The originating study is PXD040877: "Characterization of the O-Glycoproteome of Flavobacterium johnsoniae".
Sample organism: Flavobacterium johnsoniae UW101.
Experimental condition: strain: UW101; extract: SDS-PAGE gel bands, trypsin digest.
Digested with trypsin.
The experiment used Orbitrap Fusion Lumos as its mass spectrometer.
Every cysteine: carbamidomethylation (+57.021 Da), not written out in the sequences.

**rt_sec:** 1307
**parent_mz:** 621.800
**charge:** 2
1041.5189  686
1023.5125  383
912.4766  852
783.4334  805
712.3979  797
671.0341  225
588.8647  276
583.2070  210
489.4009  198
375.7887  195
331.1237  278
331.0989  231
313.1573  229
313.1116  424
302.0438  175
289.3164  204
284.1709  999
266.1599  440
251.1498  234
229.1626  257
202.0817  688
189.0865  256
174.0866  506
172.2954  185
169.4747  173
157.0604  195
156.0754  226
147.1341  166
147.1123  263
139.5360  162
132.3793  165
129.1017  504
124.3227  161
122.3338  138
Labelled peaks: y1 = 147.1123, y2 = 284.1709, y6 = 712.3979, y7 = 783.4334, y8 = 912.4766, y9 = 1041.5189, b2 = 202.0817, b3 = 331.1237, y1-18 = 129.1017, y2-18 = 266.1599, y9-18 = 1023.5125, b3-18 = 313.1116, a2 = 174.0866, internal IH = 251.1498
Peptide call: NSEEASEVIHK
Conf.: 99%
PTMs: none | Molecular formula: C51H83N15O21 | Calculated monoisotopic mass: 1241.5888 Da | Bonds covered: 6 of 10 | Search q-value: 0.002 | Species: Flavobacterium johnsoniae | Observed mass: 1241.585 Da | Specificity: one end was not made by the enzyme | Residues whose order the peaks leave open: N1-S2, S6-I9